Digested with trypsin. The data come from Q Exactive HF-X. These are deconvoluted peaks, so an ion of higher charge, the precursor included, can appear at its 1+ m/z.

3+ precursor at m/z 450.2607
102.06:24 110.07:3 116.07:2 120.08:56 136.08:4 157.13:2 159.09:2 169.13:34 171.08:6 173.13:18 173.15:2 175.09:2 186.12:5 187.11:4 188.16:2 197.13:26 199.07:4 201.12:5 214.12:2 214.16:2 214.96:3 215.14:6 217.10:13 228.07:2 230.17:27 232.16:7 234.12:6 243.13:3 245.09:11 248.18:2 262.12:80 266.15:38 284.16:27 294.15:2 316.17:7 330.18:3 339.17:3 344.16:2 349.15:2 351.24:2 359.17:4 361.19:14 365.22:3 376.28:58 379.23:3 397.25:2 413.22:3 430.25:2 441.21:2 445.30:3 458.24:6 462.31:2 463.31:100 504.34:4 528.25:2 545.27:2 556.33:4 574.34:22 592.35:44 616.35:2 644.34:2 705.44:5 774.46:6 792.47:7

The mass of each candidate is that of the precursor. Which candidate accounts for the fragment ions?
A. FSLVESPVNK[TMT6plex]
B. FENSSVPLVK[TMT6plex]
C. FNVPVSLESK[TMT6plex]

Answer: C
The b and y ion matches total 1 for A, 1 for B and 10 for C.

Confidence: high, 99%
Fragment matches:
376.28: y1+ +K[TMT6plex]
463.31: y2+ +S
232.16: y2++
592.35: y3+ +E
705.44: y4+ +L
792.47: y5+ +S
262.12: b2+ +FN
361.19: b3+ +V
458.24: b4+ +P
644.34: b6+ +VS
445.30: y2-H2O+
574.34: y3-H2O+
774.46: y5-H2O+
245.09: b2-NH3+
344.16: b3-NH3+
441.21: b4-NH3+
234.12: a2+
430.25: a4+
616.35: a6+
169.13: int. VP-CO
173.13: int. SL-CO
186.12: int. NV-CO
187.11: int. VS
197.13: int. VP
201.12: int. SL
214.12: int. NV
215.14: int. LE-CO
243.13: int. LE
266.15: int. PVS-H2O
284.16: int. PVS
397.25: int. PVSL
102.06: Imm-E
120.08: Imm-F
230.17: whole tag